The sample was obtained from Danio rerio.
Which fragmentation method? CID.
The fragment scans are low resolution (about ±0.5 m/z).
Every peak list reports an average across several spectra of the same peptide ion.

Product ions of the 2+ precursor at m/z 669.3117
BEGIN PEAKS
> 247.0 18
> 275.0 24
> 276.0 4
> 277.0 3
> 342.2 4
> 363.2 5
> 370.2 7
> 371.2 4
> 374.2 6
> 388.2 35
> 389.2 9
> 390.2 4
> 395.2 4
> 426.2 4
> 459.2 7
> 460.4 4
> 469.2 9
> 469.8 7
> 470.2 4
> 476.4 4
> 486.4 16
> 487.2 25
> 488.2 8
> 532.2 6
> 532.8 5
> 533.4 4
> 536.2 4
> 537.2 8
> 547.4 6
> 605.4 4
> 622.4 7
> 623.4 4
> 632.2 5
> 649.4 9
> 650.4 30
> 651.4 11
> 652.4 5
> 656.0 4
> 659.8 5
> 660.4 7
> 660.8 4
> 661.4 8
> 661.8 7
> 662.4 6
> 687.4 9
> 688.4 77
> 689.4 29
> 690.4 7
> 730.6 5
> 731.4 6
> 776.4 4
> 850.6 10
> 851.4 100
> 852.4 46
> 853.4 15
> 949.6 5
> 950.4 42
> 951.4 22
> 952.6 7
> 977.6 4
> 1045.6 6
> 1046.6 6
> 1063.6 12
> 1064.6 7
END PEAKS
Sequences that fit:
#1 E[-18.0106]YPDYYHQIK (0.90)
PTMs: cyclisation to pyroglutamate on E1
Chemical formula: C64H84N14O18
Monoisotopic mass: 1336.6088 Da
Share of listed intensity explained: 68%
Cleavages seen: 4 of 9
Residues whose order the peaks leave open: E1-Y2, P3-D4, Y6-H7, Q8-K10
Identified fragments:
| m/z | ion |
|---|---|
| 388.2 | y3 |
| 688.4 | y5 |
| 851.4 | y6 |
| 1063.6 | y8 |
| 275.0 | b2 |
| 487.2 | b4 |
| 650.4 | b5 |
| 950.4 | b7 |
| 370.2 | y3-H2O |
| 1045.6 | y8-H2O |
| 469.2 | b4-H2O |
| 632.2 | b5-H2O |
| 247.0 | a2 |
| 459.2 | a4 |
| 389.2 | y3 isotope |
| 488.2 | b4 isotope |
| 651.4 | b5 isotope |
| 689.4 | y5 isotope |
| 852.4 | y6 isotope |
| 951.4 | b7 isotope |
| 1064.6 | y8 isotope |